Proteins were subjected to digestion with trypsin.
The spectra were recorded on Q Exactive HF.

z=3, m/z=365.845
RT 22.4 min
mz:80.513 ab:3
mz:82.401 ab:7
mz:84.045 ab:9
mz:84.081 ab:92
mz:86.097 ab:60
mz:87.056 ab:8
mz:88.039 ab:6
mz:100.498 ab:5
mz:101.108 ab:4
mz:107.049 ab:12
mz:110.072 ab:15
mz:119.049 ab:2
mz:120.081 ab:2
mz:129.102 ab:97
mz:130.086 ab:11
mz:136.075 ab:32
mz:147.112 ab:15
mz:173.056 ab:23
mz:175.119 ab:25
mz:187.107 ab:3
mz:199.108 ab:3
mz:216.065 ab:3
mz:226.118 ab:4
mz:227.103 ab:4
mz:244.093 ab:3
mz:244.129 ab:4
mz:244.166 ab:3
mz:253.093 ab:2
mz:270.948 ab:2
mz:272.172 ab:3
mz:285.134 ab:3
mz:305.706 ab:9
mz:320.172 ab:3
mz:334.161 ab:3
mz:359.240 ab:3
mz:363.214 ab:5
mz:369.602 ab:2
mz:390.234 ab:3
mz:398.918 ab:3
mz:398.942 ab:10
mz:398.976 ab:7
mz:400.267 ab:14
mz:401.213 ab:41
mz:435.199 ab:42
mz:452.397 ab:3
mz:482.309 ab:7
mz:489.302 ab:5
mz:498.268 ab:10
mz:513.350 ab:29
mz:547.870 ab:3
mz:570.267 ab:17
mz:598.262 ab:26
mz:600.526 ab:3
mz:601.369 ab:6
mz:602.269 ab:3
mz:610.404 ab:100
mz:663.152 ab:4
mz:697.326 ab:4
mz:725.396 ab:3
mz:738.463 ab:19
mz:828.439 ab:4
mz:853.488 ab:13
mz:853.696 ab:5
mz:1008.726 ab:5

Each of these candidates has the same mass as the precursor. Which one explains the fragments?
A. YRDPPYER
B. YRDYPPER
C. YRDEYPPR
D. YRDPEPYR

Option B, YRDYPPER. Matched b and y ions stand at 3 for A, 6 for B, 4 for C and 3 for D.

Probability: 0.99
Marked peaks: 84.045 (immonium E-H2O) | 88.039 (immonium D) | 136.075 (immonium Y) | 175.119 (y1) | 320.172 (b2) | 401.213 (y3) | 435.199 (b3) | 498.268 (y4) | 570.267 (a4) | 598.262 (b4)
Looks chimeric with: LKDGAPLRPK (3+, m/z 365.56): 147.112 (y1) | 244.166 (y2) | 400.267 (y3) | 513.350 (y4) | 610.404 (y5) | 738.463 (y7) | 853.488 (y8)